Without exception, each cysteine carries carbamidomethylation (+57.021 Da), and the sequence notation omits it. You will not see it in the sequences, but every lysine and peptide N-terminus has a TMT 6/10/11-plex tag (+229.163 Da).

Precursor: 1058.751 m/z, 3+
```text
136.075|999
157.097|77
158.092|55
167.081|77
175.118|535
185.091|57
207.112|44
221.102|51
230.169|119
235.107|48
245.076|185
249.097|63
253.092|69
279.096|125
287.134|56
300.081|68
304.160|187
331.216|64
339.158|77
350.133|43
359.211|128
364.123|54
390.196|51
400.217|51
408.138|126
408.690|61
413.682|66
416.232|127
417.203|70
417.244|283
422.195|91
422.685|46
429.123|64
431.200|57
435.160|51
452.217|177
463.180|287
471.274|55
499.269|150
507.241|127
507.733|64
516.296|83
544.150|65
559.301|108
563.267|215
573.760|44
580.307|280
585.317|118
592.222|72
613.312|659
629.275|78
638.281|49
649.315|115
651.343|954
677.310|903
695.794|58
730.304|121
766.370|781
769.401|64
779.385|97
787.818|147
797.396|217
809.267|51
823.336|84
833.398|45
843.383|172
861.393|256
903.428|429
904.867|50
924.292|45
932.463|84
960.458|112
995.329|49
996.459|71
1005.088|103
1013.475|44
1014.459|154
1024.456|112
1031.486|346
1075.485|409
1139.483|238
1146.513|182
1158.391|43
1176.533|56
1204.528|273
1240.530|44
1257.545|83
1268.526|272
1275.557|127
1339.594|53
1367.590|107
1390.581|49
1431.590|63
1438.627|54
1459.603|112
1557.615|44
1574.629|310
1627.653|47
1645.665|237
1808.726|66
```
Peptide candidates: {"EGM[Oxidation]NPSYDEYADS[Phospho]DEDQHDAYLER": "99%"}
Mods: oxidation on M3 and phosphorylation on S13
Formula: C126[13C]4H186N32[15N]O56PS
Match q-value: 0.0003
Source protein: FACT complex subunit SSRP1 (SSRP1, Q08945)
Taxon: Homo sapiens
Residues whose order the peaks leave open: P5-S6, A11-S13
Assigned peaks: Y immonium (136.075) | internal-PS-CO (157.097) | y1-NH3 (158.092) | internal-PS-H2O (167.081) | y1 (175.118) | internal-PS (185.091) | internal-YA-CO (207.112) | intact tag (230.169) | internal-YA (235.107) | internal-DE (245.076) | internal-HD (253.092) | internal-YD (279.096) | y2-NH3 (287.134) | y2 (304.160) | a1 (331.216) | internal-YAD (350.133) | b1 (359.211) | y3-NH3 (400.217) | internal-YDE (408.138) | b2 (416.232) | y3 (417.244) | y7^2+ (452.217) | internal-PSYD (463.180) | b3-CH4SO (499.269) | y8-H2O^2+ (507.241) | y8-NH3^2+ (507.733) | b3 (563.267) | y9^2+ (573.760) | y4 (580.307) | internal-PSYDE (592.222) | b4-CH4SO (613.312) | y10-H2O^2+ (629.275) | y10^2+ (638.281) | a4 (649.315) | y5 (651.343) | b4 (677.310) | y11^2+ (695.794) | y12-H3PO4^2+ (730.304) | y6 (766.370) | y13-H3PO4^2+ (787.818) | b6-CH4SO (797.396) | y14-H3PO4^2+ (823.336) | a6 (833.398) | b6-H2O (843.383) | b6 (861.393) | y7 (903.428) | y15-H3PO4^2+ (904.867) | b7-CH4SO (960.458) | a7 (996.459) | y8-H2O (1013.475) | y8-NH3 (1014.459) | b7 (1024.456) | y8 (1031.486) | b8-CH4SO (1075.485) | b8 (1139.483) | y9 (1146.513) | b9-CH4SO (1204.528) | a9 (1240.530) | y10-H2O (1257.545) | b9 (1268.526) | y10 (1275.557) | b10-CH4SO (1367.590) | y11 (1390.581) | b10 (1431.590) | b11-CH4SO (1438.627) | y12-H3PO4 (1459.603) | y13-H3PO4 (1574.629) | y14-H3PO4 (1645.665) | y15-H3PO4 (1808.726)

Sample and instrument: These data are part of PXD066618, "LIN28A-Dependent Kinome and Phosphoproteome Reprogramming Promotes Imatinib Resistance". Material from Homo sapiens was analysed. Recorded for this sample: material: cells; medium: IMDM with GlutaMAX and 10% fetal bovine serum; extract: pSer/pThr phosphopeptides (Ti4+-IMAC). The digestion used trypsin. Recorded with HCD fragmentation (instrument: Q Exactive Plus).